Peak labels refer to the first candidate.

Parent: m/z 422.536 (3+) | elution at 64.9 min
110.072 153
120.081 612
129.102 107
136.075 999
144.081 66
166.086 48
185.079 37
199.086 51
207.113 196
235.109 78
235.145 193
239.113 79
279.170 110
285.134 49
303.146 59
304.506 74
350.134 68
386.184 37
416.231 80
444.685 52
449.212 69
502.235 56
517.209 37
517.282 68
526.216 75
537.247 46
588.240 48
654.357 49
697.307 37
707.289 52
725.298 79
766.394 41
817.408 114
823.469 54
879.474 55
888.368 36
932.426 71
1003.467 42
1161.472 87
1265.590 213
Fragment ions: y2 +FL = 279.170 | y3 +H = 416.231 | y4 +T = 517.282 | y6 +YH = 817.408 | y7 +D = 932.426 | y8 +A = 1003.467 | y8++ = 502.235 | b4 = 449.212 | a2 = 235.145 | int YA-CO = 207.113 | int YA = 235.109 | int HT = 239.113 | int HF = 285.134 | int YAD = 350.134 | int THF = 386.184 | int DYHT = 517.209 | immonium H = 110.072 | immonium F = 120.081 | immonium Y = 136.075
Putative IDs:
1) VYADYHTHFL (prob. 0.99)
PTMs: none | Formula: C61H80N14O16 | Explained intensity: 69% | Backbone bonds with an ion: 6 of 9 | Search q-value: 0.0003 | Measured neutral mass: 1264.586 Da | Residues the ladder does not order: V1-Y2, Y5-H6, F9-L10

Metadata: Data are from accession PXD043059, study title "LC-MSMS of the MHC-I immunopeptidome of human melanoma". Species of origin: Homo sapiens. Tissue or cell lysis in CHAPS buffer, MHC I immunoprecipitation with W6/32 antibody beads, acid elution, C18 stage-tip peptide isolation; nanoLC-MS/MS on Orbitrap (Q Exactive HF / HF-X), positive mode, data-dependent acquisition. Recorded for this sample: extract: MHC class I immunoprecipitated peptides. No digest: the peptides were measured without adding a protease.